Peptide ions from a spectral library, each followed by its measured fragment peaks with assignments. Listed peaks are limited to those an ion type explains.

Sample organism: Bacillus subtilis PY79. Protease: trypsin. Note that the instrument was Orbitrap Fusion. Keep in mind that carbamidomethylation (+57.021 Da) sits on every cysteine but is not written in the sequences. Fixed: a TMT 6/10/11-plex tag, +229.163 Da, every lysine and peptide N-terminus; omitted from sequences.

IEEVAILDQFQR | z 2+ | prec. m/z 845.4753
120.081(13.0) (immonium F);
158.093(5.8) (y1-17);
175.119(19.2) (y1);
230.171(100.0) (intact tag);
286.152(7.3) (y2-17);
315.260(19.7) (a1);
343.255(15.5) (b1);
444.303(6.8) (a2);
472.298(18.4) (b2);
560.296(6.3) (y4-18);
561.280(7.3) (y4-17);
573.347(10.5) (a3);
578.307(53.0) (y4);
601.342(34.7) (b3);
672.415(6.8) (a4);
700.411(26.3) (b4);
771.448(55.2) (b5);
884.532(26.5) (b6);
919.503(5.8) (y7);
990.541(11.9) (y8);
1089.608(14.3) (y9);
1112.644(19.2) (b8);
1218.653(12.8) (y10);
1347.694(17.7) (y11)
Confidence: confident